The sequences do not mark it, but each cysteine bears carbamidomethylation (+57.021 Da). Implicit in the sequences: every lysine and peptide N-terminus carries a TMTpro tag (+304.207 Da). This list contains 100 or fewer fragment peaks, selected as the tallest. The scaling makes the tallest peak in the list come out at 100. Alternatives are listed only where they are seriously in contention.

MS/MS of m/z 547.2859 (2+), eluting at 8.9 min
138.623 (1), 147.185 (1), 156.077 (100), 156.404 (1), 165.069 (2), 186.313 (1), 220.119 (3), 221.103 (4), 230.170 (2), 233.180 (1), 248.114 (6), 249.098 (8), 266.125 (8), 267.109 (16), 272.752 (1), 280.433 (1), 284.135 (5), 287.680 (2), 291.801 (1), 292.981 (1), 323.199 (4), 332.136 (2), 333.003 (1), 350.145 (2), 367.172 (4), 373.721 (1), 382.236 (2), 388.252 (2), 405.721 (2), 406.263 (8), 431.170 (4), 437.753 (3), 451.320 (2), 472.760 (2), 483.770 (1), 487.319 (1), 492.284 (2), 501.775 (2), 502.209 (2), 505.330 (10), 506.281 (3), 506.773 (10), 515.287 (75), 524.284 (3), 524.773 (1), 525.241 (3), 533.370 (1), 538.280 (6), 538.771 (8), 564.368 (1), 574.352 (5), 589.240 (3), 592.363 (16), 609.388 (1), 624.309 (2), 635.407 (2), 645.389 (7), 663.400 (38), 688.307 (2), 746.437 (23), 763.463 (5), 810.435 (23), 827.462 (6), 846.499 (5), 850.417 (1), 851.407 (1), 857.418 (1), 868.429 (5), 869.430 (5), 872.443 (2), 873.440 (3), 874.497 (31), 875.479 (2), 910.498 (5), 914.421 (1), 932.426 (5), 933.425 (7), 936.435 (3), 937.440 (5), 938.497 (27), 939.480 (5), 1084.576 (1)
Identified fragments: y1 +H at 156.077 | y2 +Q at 284.135 | y3 +M[+15.9949] at 431.170 | y4 +A at 502.209 | y5 +S at 589.240 | y6 +V at 688.307 | b1 +T at 406.263 | b2 +V at 505.330 | b3 +S at 592.363 | b4 +A at 663.400 | b5 +M[+15.9949] at 810.435 | b6 +Q at 938.497 | y2-H2O at 266.125 | y2-NH3 at 267.109 | y3-CH4SO at 367.172 | y5-CH4SO at 525.241 | y6-CH4SO at 624.309 | b2-H2O at 487.319 | b3-H2O at 574.352 | b4-H2O at 645.389 | b5-CH4SO at 746.437 | b6-CH4SO at 874.497 | a3 at 564.368 | a4 at 635.407 | a6 at 910.498 | precursor-CH4SO++ at 515.287 | precursor-H2O++ at 538.280 | precursor-NH3++ at 538.771
ID: TVSAM[+15.9949]QH
Assignment confidence: confident, 99%
Alternative assignments: none
Cleavages seen: 6 of 6; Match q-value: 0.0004; Source protein: Pyridoxal kinase (Pdxk, Q8K183); Protein positions: 259-265; Precursor neutral mass: 1092.557 Da; Peptide ends: one end was not made by the enzyme

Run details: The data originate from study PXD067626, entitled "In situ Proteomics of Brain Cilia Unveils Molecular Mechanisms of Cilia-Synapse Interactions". The sample originates from Mus musculus. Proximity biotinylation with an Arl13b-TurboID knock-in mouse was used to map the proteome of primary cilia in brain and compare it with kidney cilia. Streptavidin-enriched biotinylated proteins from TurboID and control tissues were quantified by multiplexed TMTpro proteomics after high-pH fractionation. Experimental condition: extract: streptavidin-enriched biotinylated proteins; fraction: fraction 9. The protein sample was treated with trypsin for digestion. For these spectra the fragmentation method was HCD.